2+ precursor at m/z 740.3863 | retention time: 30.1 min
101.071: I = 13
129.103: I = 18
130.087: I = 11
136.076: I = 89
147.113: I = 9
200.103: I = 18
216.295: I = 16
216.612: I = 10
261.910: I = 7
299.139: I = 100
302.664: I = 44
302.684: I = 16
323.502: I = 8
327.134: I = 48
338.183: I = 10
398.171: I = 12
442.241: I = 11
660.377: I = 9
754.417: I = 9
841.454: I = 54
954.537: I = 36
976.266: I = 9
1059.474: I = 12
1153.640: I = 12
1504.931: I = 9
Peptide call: YYAQLSGAAIHSAK (almost certain)
Mods: none
Error: +4.2 ppm
Measured neutral mass: 1478.758 Da
Order not fixed by the main ion series: G7-I10, H11-A13
Explained peaks:
- 147.113: y1
- 442.241: y4
- 754.417: y8
- 841.454: y9
- 954.537: y10
- 1153.640: y12
- 327.134: b2
- 398.171: b3
- 129.103: y1-H2O
- 130.087: y1-NH3
- 299.139: a2
- 200.103: int(AQ)
- 338.183: int(IHS)
- 101.071: imm(Q)
- 136.076: imm(Y)

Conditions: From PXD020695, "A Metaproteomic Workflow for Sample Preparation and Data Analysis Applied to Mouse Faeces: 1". The sample: organism: mouse gut metagenome; material: faeces. Protein digestion was performed with trypsin. The spectra come from Q Exactive HF, and fragmentation was by HCD.